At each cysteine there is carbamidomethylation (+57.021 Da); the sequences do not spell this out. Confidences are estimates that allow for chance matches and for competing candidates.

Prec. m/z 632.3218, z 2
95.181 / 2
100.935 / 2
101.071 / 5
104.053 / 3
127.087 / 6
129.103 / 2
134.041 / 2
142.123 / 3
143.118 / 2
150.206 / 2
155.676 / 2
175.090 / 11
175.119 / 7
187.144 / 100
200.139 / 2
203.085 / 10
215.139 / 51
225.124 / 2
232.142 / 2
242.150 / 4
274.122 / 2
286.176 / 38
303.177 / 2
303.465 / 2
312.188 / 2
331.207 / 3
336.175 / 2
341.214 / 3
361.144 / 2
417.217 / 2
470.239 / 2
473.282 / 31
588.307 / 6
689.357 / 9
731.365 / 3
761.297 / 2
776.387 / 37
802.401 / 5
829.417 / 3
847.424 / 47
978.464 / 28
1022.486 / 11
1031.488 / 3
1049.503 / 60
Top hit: TIAMASTDGIQR (prob. 99%)
PTMs: none | Chemical formula: C51H90N16O19S | Error: +0.1 ppm | Bond coverage: 9 of 11 | Protein: ATP synthase subunit beta (atpD, A0ABM5M1Y4) | Location: 61-72 | Protein's organism: Bacillus atrophaeus | Precursor neutral mass: 1262.629 Da | Order not fixed by the main ion series: T1-I2, G9-I10
Interpreted peaks:
175.119,y1
303.177,y2
473.282,y4
588.307,y5
689.357,y6
776.387,y7
847.424,y8
978.464,y9
1049.503,y10
215.139,b2
286.176,b3
417.217,b4
336.175,y6-H2O²⁺
829.417,y8-H2O
1031.488,y10-H2O
470.239,b5-H2O
187.144,a2
175.090,internal AM-CO
203.085,internal AM
242.150,internal IQ
274.122,internal AMA
101.071,Q immonium
104.053,M immonium

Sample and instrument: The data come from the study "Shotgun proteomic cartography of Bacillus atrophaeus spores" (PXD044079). This one is from Bacillus atrophaeus ATCC 9372. Sample conditions: strain: ATCC 9372; material: spores; extract: SDS-PAGE single band, trypsin digest. Peptides were generated by digestion with trypsin. Instrument = Q Exactive HF.